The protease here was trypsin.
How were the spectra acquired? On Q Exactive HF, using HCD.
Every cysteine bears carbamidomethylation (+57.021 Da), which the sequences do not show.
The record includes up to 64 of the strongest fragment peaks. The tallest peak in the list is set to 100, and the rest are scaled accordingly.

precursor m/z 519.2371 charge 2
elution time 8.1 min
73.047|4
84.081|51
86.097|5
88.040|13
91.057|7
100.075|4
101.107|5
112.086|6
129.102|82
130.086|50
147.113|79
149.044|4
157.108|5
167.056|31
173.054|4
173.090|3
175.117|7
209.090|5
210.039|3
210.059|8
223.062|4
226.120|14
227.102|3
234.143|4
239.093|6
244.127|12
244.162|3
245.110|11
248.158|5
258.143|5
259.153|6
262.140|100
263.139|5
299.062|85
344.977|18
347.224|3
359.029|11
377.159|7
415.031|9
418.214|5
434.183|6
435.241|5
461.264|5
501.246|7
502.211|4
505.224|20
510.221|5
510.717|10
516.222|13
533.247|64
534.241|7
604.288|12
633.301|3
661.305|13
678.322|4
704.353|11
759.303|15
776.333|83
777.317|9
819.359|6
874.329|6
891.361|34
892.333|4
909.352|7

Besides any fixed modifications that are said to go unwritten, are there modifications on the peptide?
None to report.

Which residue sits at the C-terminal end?
Lysine (K).

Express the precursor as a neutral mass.
That works out to 1036.460 Da: (m/z − 1.00728) × 2.

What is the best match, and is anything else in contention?
RFNDAGDDK, 0.99

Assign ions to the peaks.
K-NH3 immonium 84.081, D immonium 88.040, K immonium 101.107, R-NH3 immonium 112.086, y1-H2O 129.102, y1-NH3 130.086, y1 147.113, internal-GD 173.054, y2-H2O 244.127, y2-NH3 245.110, y2 262.140, y5 505.224, b4-NH3 516.222, b4 533.247, b5 604.288, b6 661.305, b7-NH3 759.303, b7 776.333, b8-NH3 874.329, b8 891.361

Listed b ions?
b4, b5, b6, b7 and b8.

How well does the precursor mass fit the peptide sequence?
Error in ppm: +2.2 (calculated m/z 519.2360).

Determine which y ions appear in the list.
y1, y2 and y5.